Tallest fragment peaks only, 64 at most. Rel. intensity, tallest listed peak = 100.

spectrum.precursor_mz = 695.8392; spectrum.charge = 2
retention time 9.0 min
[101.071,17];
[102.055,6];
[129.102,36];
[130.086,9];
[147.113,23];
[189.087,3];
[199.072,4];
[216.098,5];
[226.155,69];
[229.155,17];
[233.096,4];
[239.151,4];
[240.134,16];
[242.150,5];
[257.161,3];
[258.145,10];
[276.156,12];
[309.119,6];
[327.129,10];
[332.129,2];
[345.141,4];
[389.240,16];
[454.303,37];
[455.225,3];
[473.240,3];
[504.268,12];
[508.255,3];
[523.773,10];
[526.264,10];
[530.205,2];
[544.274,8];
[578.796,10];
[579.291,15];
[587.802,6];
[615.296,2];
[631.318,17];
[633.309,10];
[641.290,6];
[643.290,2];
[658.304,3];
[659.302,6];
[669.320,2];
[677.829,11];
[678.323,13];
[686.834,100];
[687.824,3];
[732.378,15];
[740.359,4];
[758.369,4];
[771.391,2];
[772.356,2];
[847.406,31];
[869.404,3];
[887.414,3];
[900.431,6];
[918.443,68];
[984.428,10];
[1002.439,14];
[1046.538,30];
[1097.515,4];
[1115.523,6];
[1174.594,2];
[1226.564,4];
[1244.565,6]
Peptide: ESQKADVEDLEK
ID confidence: firm
Mods: none
Formula: C57H95N15O25
Explained intensity: 74%
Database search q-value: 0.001
Observed mass: 1389.664 Da
Termini: one end was not made by the enzyme
Residues the ladder does not order: none
Ions assigned: {"Imm-Q": 101.071, "a1+": 102.055, "y1-H2O+": 129.102, "y1-NH3+": 130.086, "y1+": 147.113, "a2+": 189.087, "b2-H2O+": 199.072, "int. SQ": 216.098, "int. QK": 257.161, "y2-H2O+": 258.145, "y2+": 276.156, "b3-H2O+": 327.129, "b3+": 345.141, "y3+": 389.240, "b4-H2O+": 455.225, "b4+": 473.240, "y4+": 504.268, "y9++": 523.773, "b5-H2O+": 526.264, "b5+": 544.274, "y10-H2O++": 578.796, "y10-NH3++": 579.291, "y10++": 587.802, "y5-H2O+": 615.296, "y11++": 631.318, "y5+": 633.309, "b6-H2O+": 641.290, "b6+": 659.302, "prec-H2O++": 686.834, "y6+": 732.378, "b7-H2O+": 740.359, "b7+": 758.369, "y7+": 847.406, "b8-H2O+": 869.404, "b8+": 887.414, "y8-H2O+": 900.431, "y8+": 918.443, "b9-H2O+": 984.428, "b9+": 1002.439, "y9+": 1046.538, "b10-H2O+": 1097.515, "b10+": 1115.523, "y10+": 1174.594, "b11-H2O+": 1226.564, "b11+": 1244.565}

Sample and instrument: Conditions of this sample: organism: Desulfofundulus kuznetsovii; strain: TPOSR; material: cells; genotype: wild type; treatment: electron donor: lactate (control); dose: 20 mM; time: mid-exponential phase; setting: 55 °C. The proteins underwent trypsin digestion. For these measurements the instrument was Orbitrap Exploris 480 and fragmentation was done by HCD.